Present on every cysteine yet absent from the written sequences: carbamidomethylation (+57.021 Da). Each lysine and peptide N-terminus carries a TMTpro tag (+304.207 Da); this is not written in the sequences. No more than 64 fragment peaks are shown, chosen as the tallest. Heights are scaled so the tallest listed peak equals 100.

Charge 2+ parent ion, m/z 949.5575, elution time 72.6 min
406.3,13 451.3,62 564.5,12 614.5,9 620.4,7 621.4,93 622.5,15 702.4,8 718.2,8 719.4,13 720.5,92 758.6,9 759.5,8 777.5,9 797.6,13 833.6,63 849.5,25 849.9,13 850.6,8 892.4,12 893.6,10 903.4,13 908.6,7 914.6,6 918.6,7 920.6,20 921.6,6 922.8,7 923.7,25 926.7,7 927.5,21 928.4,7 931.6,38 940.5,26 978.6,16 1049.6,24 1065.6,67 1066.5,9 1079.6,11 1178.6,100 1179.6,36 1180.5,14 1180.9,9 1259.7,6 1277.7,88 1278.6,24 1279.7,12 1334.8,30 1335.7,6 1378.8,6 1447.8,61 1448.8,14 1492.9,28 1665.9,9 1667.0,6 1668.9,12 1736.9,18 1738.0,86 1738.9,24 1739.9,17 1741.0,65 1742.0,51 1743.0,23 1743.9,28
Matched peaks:
y1: 451.3
y2: 564.5
y3: 621.4
y5: 849.5
y6: 978.6
y7: 1065.6
y10: 1378.8
y12: 1492.9
b1: 406.3
b6: 833.6
b7: 920.6
b8: 1049.6
b11: 1334.8
b12: 1447.8
b5-18: 702.4
y4 or b5: 720.5
y8 or b9: 1178.6
y9 or b10: 1277.7
prec-18^2: 940.5
y3 M+1: 622.5
b7 M+1: 921.6
y7 M+1: 1066.5
b11 M+1: 1335.7
b12 M+1: 1448.8
Peptide: TGGTVISEEVGLK
ID confidence: 99%
Modified residues: only the fixed ones | Formula: C71[13C]14H146N16[15N]4O27 | Calculated monoisotopic mass: 1897.1017 Da | Error: -0.7 ppm | Share of listed intensity explained: 56% | Cleavages seen: 8 of 12 | Measured neutral mass: 1897.100 Da | Termini: one end was not made by the enzyme | Order not fixed by the main ion series: T4-I6, E9-V10

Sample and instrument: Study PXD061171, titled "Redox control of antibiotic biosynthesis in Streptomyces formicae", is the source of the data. This one is from Streptomyces formicae. Recorded for this sample: material: whole-cell biomass; medium: SFM agar; time: 5 days growth. The protease here was trypsin. How were the spectra acquired? On Orbitrap Eclipse, using CID. Fragment m/z values are accurate only to about 0.5.